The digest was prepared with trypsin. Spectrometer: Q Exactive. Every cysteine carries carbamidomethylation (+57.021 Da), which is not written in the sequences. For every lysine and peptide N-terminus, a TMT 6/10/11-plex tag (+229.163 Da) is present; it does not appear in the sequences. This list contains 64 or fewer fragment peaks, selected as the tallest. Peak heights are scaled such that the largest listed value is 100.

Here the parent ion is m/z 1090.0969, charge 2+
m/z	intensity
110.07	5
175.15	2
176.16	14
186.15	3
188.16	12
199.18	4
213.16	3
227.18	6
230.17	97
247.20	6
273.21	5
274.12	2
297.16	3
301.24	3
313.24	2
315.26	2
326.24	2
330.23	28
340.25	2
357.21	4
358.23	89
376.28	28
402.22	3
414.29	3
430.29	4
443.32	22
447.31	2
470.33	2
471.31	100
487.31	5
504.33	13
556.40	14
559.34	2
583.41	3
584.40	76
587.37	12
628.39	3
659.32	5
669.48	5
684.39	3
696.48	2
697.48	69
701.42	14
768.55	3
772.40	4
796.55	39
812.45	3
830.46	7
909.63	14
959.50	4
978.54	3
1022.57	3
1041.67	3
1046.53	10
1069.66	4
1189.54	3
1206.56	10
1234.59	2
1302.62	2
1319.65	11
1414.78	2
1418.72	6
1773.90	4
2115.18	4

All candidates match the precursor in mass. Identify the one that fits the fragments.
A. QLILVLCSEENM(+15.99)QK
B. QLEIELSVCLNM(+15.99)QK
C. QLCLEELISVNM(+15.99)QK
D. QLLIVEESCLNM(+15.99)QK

Select A (QLILVLCSEENM(+15.99)QK). b and y ions matched: 10 for A, 5 for B, 5 for C and 8 for D.

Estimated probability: 0.99
Matched peaks: 471.31: b(2), 230.17: intact tag, 358.23: b(1), 584.40: b(3), 697.48: b(4), 796.55: b(5), 376.28: y(1), 330.23: a(1), 443.32: a(2), 556.40: a(3), 909.63: b(6), 701.42: y(4)-CH4SO, 504.33: y(2), 587.37: y(3)-CH4SO, 1319.65: y(9)-CH4SO, 1046.53: y(7)-CH4SO, 1206.56: y(8)-CH4SO, 830.46: y(5)-CH4SO, 1418.72: y(10)-CH4SO, 227.18: LI internal, 487.31: y(2)-NH3, 669.48: a(4), 1069.66: b(7), 199.18: LI-CO internal, 959.50: y(6)-CH4SO, 768.55: a(5), 213.16: LV internal, 1041.67: a(7), 1414.78: b(10), 326.24: ILV internal, 274.12: LC internal